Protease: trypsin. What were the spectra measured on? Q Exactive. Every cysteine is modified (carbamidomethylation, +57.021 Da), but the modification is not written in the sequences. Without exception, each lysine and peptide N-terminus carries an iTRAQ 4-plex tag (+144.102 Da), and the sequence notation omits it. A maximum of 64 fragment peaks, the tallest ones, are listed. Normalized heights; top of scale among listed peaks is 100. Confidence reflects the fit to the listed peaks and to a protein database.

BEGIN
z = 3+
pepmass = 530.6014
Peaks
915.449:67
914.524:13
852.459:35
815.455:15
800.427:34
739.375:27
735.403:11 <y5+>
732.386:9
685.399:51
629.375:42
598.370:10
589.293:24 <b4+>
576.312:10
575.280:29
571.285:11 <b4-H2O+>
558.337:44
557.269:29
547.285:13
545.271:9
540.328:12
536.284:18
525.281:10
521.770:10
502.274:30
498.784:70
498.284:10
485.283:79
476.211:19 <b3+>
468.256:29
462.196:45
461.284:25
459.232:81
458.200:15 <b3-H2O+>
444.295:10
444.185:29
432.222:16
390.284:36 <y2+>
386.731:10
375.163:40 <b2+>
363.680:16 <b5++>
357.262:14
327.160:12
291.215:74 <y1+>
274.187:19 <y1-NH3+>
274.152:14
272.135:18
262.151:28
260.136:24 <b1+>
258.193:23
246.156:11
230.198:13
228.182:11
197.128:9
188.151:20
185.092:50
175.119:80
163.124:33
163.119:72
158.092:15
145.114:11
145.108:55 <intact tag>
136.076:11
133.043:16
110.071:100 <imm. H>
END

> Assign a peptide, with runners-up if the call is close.
DDTLHETEDVK
Confidence in the match: 99%

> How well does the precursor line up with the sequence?
Error 0.0 ppm vs. calculated m/z 530.6014.